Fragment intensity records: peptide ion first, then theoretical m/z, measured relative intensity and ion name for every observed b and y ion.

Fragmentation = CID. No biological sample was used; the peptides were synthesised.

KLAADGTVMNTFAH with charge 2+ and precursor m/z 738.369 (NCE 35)
-----
227.114 = 0.08 y2
242.186 = 0.04 b2
313.223 = 0.05 b3
329.182 = 0.01 b7²⁺
374.182 = 0.08 y3
384.261 = 0.09 b4
410.195 = 0.02 y7²⁺
475.230 = 0.09 y4
499.287 = 0.47 b5
546.743 = 0.02 y10²⁺
551.782 = 0.07 b11²⁺
556.309 = 0.06 b6
582.261 = 0.02 y11²⁺
589.273 = 0.19 y5
617.780 = 0.02 y12²⁺
625.316 = 0.05 b12²⁺
657.357 = 0.13 b7
660.834 = 0.04 b13²⁺
674.322 = 0.14 y13²⁺
720.313 = 0.80 y6
756.425 = 0.18 b8
819.382 = 0.23 y7
887.466 = 0.17 b9
920.429 = 0.12 y8
977.451 = 0.94 y9
1001.508 = 0.09 b10
1092.478 = 0.38 y10
1102.556 = 0.15 b11
1163.515 = 0.25 y11
1234.552 = 0.46 y12
1249.625 = 0.29 b12
1320.662 = 1.00 b13
1347.636 = 0.15 y13
-----

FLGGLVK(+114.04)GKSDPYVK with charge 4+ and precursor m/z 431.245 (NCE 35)
-----
253.652 = 0.04 y4²⁺
261.160 = 0.11 b2
375.203 = 0.02 b4
379.208 = 0.13 y9³⁺
406.228 = 0.17 b11³⁺
409.245 = 0.01 y3
412.231 = 0.18 y10³⁺
415.250 = 0.01 b7²⁺
447.240 = 0.09 y8²⁺
449.926 = 0.06 y11³⁺
468.933 = 0.04 y12³⁺
487.940 = 0.01 y13³⁺
488.287 = 1.00 b5
506.297 = 0.16 y4
507.808 = 0.05 b9²⁺
525.635 = 0.16 y14³⁺
568.309 = 0.27 y9²⁺
587.355 = 0.02 b6
608.838 = 0.03 b11²⁺
617.843 = 0.09 y10²⁺
674.385 = 0.04 y11²⁺
702.896 = 0.02 y12²⁺
708.356 = 0.02 y6
731.407 = 0.02 y13²⁺
-----

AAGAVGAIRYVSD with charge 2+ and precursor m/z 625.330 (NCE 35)
-----
200.103 = 0.03 b3
221.077 = 0.25 y2
271.140 = 0.13 b4
320.145 = 0.04 y3
370.208 = 0.29 b5
384.230 = 0.04 b9²⁺
427.230 = 0.08 b6
465.761 = 0.32 b10²⁺
483.209 = 0.26 y4
490.264 = 0.02 y9²⁺
498.267 = 0.14 b7
515.296 = 0.82 b11²⁺
525.783 = 0.02 y10²⁺
554.293 = 0.05 y11²⁺
558.812 = 0.78 b12²⁺
589.812 = 0.02 y12²⁺
611.351 = 0.13 b8
639.310 = 0.31 y5
752.394 = 0.30 y6
767.452 = 0.28 b9
823.431 = 0.16 y7
880.452 = 0.88 y8
930.516 = 0.28 b10
979.521 = 0.24 y9
1029.584 = 1.00 b11
1107.579 = 0.03 y11
-----

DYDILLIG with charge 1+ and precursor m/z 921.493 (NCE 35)
-----
507.209 = 0.01 b4
620.293 = 0.06 b5
733.377 = 0.33 b6
846.461 = 1.00 b7
-----

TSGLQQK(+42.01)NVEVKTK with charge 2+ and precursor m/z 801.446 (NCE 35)
-----
246.108 = 0.03 b3
248.160 = 0.14 y2
359.193 = 0.15 b4
376.255 = 0.36 y3
393.211 = 0.02 b7²⁺
450.233 = 0.03 b8²⁺
475.324 = 0.41 y4
487.251 = 0.09 b5
494.295 = 0.07 y8²⁺
499.767 = 0.04 b9²⁺
558.325 = 0.09 y9²⁺
604.366 = 0.52 y5
613.822 = 0.24 b11²⁺
615.310 = 0.19 b6
622.354 = 0.11 y10²⁺
678.896 = 0.10 y11²⁺
703.435 = 0.14 y6
707.407 = 1.00 y12²⁺
750.923 = 0.21 y13²⁺
785.415 = 0.39 b7
817.478 = 0.36 y7
987.583 = 0.59 y8
998.527 = 0.15 b9
1115.642 = 0.66 y9
1127.569 = 0.27 b10
1226.638 = 0.62 b11
1243.700 = 0.20 y10
1354.733 = 0.12 b12
-----

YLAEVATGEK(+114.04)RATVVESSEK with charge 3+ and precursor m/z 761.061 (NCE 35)
-----
277.155 = 0.07 b2
348.192 = 0.03 b3
450.219 = 0.03 y4
477.234 = 0.04 b4
553.296 = 0.03 y10²⁺
576.303 = 0.04 b5
579.262 = 0.02 y5
647.340 = 0.03 b6
666.849 = 0.02 b11²⁺
674.365 = 0.10 y11²⁺
678.330 = 0.05 y6
702.367 = 0.03 b12²⁺
738.886 = 0.04 y12²⁺
748.388 = 0.03 b7
752.891 = 0.01 b13²⁺
767.397 = 0.05 y13²⁺
777.399 = 0.03 y7
802.426 = 0.02 b14²⁺
817.921 = 0.19 y14²⁺
851.960 = 0.01 b15²⁺
853.439 = 0.33 y15²⁺
878.447 = 0.03 y8
902.974 = 0.21 y16²⁺
916.481 = 0.02 b16²⁺
949.484 = 0.02 y9
967.495 = 0.28 y17²⁺
1003.513 = 1.00 b18²⁺
1059.556 = 0.03 y19²⁺
-----